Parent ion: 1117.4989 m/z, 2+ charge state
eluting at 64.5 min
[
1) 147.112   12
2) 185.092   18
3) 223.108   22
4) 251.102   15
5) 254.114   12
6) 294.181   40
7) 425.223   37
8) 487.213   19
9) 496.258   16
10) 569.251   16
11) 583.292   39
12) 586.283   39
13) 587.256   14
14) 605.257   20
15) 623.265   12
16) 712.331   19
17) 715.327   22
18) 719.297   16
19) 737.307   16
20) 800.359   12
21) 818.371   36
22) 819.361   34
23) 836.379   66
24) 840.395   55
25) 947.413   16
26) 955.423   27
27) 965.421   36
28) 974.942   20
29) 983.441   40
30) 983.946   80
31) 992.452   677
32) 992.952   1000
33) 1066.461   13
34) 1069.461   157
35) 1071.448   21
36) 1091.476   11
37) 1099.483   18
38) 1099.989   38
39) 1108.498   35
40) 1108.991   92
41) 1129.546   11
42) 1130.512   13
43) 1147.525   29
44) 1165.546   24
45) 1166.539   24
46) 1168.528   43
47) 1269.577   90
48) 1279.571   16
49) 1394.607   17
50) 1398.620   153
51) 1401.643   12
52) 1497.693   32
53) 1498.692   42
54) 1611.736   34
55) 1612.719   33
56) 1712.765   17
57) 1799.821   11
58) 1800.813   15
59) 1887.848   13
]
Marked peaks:
ion	m/z
y1 +K	147.11
y2 +F	294.18
y3 +M	425.22
y4 +A	496.26
y5 +S	583.29
y6 +E	712.33
y8 +GA	840.40
y9 +D	955.42
y10 +N	1069.46
y11 +V	1168.53
y12 +T	1269.58
y13 +E	1398.62
y14 +V	1497.69
y15 +N	1611.74
y16 +T	1712.77
y17 +S	1799.82
y19²⁺ +PS	992.45
b2 +SY	251.10
b6	623.27
b7 +N	737.31
b8 +V	836.38
b9 +E	965.42
b10 +T	1066.46
b11 +V	1165.55
b12 +N	1279.57
b13 +D	1394.61
y19-H2O²⁺	983.44
y19-NH3²⁺	983.95
b6-H2O	605.26
b7-H2O	719.30
b8-H2O	818.37
b8-NH3	819.36
b9-H2O	947.41
b11-H2O	1147.53
a2	223.11
precursor-H2O²⁺	1108.50
precursor-NH3²⁺	1108.99
internal PS	185.09
internal PSSTN	487.21
internal PSSTNV	586.28
y19²⁺ M+1	992.95
y14 M+1	1498.69
y17 M+1	1800.81
Putative IDs:
1) SYPSSTNVETVNDGAESAMFK, 99%
Mods: none | Formula: C94H144N24O37S | Intensity explained: 92% | Protein: Advillin (AVIL, O75366) | Taxon: Homo sapiens | Measured neutral mass: 2232.983 Da | Residues whose order the peaks leave open: S1-Y2, P3-S4, G14-A15

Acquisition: Source species: Homo sapiens. Protease used: trypsin. Tandem mass spectra were obtained by HCD.